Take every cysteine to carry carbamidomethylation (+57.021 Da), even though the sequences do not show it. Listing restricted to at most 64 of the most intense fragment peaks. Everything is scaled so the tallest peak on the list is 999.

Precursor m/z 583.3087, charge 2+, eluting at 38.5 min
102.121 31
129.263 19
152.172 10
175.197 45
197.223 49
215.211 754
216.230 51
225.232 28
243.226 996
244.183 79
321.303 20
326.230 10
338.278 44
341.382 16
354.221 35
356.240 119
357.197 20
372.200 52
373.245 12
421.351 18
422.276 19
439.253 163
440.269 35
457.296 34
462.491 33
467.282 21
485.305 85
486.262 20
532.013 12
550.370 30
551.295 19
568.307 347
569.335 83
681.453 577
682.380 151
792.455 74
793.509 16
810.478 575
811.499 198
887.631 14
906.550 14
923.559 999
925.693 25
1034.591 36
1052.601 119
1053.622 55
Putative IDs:
  LELEIETYR (60%)
  other (40%)
Neutral mass: 1164.603 Da
Peak labels: no ion series assigned

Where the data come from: Conditions of this sample: run type: standard. How were the ions fragmented? By HCD. Sample: chemically synthesised peptides.